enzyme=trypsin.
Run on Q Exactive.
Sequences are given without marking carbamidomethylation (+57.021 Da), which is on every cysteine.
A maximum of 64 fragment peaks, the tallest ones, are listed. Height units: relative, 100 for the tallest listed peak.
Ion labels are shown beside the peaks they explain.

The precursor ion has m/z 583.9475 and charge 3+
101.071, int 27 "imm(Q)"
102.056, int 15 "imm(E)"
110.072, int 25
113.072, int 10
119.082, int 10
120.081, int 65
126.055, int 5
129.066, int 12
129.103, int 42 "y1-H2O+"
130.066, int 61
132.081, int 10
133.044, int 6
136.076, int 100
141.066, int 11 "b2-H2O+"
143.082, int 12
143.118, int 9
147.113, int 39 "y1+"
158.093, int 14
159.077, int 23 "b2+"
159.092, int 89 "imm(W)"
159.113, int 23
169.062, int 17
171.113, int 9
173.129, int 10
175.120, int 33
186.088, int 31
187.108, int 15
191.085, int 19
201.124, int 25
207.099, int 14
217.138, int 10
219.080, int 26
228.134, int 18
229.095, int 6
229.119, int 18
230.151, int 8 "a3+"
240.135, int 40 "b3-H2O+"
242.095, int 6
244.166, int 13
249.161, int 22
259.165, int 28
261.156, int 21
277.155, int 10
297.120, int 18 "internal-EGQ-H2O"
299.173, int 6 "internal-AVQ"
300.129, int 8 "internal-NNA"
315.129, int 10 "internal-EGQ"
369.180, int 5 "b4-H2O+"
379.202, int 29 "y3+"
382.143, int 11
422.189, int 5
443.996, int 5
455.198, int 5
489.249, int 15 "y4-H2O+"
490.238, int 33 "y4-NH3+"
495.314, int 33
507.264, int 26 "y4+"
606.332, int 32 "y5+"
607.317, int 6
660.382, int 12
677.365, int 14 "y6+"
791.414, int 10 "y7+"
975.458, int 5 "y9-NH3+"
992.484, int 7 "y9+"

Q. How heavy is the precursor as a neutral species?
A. A neutral mass of 1748.821 Da follows from (m/z − 1.00728) × 3.

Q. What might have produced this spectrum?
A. ASVEGQWSNNAVQMTK
Est. probability: 0.99

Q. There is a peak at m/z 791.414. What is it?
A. You are looking at y7+ at m/z 791.414, which corresponds to the last 7 residues (NAVQMTK), charge 1+.